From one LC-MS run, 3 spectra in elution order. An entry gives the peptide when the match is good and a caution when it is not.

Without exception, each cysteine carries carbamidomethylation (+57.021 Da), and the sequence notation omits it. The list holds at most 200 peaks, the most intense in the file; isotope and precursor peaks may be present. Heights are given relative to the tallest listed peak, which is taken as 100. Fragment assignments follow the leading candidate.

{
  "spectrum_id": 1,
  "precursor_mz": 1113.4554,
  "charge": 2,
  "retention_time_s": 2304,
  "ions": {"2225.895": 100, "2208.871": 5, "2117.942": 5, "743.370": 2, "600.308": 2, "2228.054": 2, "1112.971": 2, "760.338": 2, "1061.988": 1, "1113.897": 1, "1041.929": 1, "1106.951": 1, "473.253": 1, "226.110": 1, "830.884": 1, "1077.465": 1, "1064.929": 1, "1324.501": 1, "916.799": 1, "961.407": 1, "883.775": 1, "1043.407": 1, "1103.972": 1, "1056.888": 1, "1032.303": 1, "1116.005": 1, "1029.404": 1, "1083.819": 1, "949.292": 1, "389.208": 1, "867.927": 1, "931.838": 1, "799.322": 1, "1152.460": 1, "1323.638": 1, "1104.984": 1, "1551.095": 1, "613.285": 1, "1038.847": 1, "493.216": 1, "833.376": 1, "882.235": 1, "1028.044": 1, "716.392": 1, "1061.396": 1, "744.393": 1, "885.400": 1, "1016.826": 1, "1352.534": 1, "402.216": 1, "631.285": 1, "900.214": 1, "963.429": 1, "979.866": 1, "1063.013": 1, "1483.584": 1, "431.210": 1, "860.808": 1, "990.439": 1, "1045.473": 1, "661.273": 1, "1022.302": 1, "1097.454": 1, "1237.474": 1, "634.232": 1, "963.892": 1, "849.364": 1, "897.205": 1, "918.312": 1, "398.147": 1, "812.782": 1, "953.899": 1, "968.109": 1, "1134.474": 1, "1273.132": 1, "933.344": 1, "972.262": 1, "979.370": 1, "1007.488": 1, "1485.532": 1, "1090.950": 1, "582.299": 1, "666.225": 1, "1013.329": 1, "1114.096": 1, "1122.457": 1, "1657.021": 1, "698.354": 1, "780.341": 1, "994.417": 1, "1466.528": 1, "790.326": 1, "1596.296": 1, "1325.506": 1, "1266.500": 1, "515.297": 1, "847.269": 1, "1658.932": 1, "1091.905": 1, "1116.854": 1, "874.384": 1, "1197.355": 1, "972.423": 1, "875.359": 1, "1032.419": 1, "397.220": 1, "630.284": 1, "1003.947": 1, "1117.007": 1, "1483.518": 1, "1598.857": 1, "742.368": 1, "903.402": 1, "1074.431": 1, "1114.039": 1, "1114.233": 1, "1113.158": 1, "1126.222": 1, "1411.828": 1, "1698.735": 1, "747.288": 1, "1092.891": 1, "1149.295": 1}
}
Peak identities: [(389.208, "y3"), (600.308, "y5"), (760.338, "y6"), (874.384, "y7"), (961.407, "y8"), (1483.518, "y12"), (630.284, "b6"), (743.370, "b7"), (903.402, "b8"), (990.439, "b9"), (1352.534, "b12"), (1466.528, "y12-NH3"), (885.400, "b8-H2O"), (972.423, "b9-H2O"), (2225.895, "prec")]
Leading candidate: IGVCAELCSCDSNCPNNQK
Est. probability: 0.60

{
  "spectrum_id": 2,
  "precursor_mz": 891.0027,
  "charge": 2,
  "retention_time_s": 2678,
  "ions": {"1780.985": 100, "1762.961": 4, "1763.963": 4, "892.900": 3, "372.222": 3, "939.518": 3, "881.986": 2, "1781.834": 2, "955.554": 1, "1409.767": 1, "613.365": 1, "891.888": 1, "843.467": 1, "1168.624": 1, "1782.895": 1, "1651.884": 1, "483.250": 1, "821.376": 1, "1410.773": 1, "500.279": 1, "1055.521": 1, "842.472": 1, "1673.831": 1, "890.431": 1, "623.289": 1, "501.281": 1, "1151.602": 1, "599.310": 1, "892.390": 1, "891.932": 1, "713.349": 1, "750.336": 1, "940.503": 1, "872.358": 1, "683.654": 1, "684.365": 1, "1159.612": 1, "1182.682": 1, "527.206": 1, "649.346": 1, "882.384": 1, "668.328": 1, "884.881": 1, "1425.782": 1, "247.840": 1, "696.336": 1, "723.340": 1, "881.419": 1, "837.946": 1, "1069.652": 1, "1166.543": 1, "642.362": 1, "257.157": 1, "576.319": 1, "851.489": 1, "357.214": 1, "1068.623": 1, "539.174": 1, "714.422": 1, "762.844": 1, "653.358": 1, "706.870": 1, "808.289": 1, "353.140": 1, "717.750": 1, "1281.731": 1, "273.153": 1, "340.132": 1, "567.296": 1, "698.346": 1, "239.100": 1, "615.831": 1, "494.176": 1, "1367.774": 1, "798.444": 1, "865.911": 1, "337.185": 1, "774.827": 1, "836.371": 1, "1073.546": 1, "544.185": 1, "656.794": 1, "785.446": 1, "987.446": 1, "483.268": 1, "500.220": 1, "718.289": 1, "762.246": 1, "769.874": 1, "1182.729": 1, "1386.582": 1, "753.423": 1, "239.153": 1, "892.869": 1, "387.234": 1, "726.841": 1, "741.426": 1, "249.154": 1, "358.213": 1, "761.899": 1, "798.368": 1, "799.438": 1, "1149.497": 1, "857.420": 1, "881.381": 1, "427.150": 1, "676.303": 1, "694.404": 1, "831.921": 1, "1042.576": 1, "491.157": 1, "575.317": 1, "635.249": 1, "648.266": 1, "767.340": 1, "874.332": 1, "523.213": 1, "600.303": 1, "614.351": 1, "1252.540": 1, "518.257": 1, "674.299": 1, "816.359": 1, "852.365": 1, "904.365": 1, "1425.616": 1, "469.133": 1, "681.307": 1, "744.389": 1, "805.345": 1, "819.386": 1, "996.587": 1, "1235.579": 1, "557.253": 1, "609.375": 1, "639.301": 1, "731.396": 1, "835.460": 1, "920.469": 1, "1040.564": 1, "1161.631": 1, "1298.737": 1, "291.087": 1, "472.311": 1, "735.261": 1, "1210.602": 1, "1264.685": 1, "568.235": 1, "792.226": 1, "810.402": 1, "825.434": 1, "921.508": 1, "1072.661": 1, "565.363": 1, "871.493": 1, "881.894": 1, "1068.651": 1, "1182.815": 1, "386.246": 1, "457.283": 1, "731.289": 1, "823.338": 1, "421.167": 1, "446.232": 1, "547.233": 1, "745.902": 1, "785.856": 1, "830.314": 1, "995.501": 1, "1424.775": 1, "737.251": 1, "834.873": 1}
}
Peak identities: [(372.222, "y3"), (500.279, "y4"), (613.365, "y5"), (741.426, "y6"), (842.472, "y7"), (955.554, "y8"), (1068.623, "y9"), (1182.682, "y10"), (1367.774, "y12"), (1424.775, "y13"), (357.214, "b3"), (599.310, "b6"), (713.349, "b7"), (939.518, "b9"), (1040.564, "b10"), (1168.624, "b11"), (1409.767, "b13"), (257.157, "y2-H2O"), (483.250, "y4-NH3"), (825.434, "y7-NH3"), (761.899, "y14-NH3(2+)"), (696.336, "b7-NH3"), (921.508, "b9-H2O"), (1151.602, "b11-NH3"), (1264.685, "b12-NH3"), (881.986, "prec-H2O(2+)"), (1780.985, "prec"), (1410.773, "b13 isotope")]
Leading candidate: KIDGGQNLITQIQPQK
Est. probability: 0.90

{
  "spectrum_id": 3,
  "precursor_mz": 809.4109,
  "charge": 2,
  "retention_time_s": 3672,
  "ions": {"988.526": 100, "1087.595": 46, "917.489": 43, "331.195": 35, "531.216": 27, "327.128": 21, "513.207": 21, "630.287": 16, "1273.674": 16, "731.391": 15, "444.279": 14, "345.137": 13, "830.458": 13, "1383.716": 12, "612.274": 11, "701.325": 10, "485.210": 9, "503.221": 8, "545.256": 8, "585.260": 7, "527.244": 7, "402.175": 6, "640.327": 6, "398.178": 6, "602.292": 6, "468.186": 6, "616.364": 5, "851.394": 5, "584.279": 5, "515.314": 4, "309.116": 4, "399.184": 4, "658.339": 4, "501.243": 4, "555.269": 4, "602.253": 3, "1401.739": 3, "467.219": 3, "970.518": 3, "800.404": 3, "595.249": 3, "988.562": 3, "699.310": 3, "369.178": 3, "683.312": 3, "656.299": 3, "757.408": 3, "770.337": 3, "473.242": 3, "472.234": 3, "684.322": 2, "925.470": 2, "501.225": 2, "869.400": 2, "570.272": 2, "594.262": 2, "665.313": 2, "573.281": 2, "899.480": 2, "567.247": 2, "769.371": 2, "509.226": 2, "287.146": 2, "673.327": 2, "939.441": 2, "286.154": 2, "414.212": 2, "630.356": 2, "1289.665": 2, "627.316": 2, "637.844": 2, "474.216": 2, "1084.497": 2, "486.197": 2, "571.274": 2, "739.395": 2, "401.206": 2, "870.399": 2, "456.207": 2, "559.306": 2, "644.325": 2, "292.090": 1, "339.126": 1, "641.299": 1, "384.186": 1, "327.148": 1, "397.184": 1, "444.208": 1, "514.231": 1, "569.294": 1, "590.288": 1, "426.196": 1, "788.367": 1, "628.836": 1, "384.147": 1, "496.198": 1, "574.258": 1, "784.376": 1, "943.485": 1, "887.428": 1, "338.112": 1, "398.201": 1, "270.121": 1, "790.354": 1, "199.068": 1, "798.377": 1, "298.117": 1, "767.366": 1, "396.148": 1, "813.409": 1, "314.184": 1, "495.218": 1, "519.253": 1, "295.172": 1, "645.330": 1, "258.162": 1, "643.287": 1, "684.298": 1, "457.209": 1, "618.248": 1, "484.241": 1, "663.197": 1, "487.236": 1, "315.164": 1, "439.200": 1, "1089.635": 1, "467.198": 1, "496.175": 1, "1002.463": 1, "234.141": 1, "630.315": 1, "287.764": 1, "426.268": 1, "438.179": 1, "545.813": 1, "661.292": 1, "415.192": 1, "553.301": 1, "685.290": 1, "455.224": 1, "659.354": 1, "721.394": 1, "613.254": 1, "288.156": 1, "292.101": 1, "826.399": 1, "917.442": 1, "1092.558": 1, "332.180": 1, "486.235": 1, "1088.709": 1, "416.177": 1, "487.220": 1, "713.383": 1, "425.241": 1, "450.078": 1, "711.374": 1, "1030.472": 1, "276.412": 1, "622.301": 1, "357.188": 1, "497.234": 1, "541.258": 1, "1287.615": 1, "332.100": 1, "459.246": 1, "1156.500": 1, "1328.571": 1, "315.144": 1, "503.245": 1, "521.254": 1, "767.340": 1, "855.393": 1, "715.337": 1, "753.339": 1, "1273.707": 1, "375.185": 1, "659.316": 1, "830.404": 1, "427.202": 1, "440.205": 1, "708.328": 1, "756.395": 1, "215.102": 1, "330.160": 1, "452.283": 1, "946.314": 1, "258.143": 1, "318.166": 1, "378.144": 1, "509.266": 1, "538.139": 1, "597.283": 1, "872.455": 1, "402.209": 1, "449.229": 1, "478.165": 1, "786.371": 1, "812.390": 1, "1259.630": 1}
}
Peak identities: [(444.279, "y4"), (515.314, "y5"), (988.526, "y10"), (1087.595, "y11"), (1273.674, "y12"), (1401.739, "y13"), (345.137, "b3"), (531.216, "b4"), (630.287, "b5"), (426.268, "y4-H2O"), (970.518, "y10-H2O"), (1383.716, "y13-H2O"), (199.068, "b2-H2O"), (327.128, "b3-H2O"), (513.207, "b4-H2O"), (612.274, "b5-H2O"), (613.254, "b5-NH3"), (503.221, "a4"), (602.292, "a5"), (800.404, "prec-H2O(2+)"), (215.102, "VD internal"), (286.154, "WV internal"), (287.146, "QW-CO internal"), (288.156, "VTS internal"), (315.144, "QW internal"), (402.175, "SQW internal"), (414.212, "QWV internal"), (501.243, "SQWV internal")]
Leading candidate: ESQWVTSVDAAVPTK
Est. probability: 0.90

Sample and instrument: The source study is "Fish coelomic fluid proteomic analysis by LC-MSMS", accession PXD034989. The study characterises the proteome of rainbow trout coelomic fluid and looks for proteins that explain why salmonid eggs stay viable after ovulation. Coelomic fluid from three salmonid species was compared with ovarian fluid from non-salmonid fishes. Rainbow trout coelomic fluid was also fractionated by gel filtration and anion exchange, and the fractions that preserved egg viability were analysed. The digestion used trypsin. Instrument: timsTOF Pro.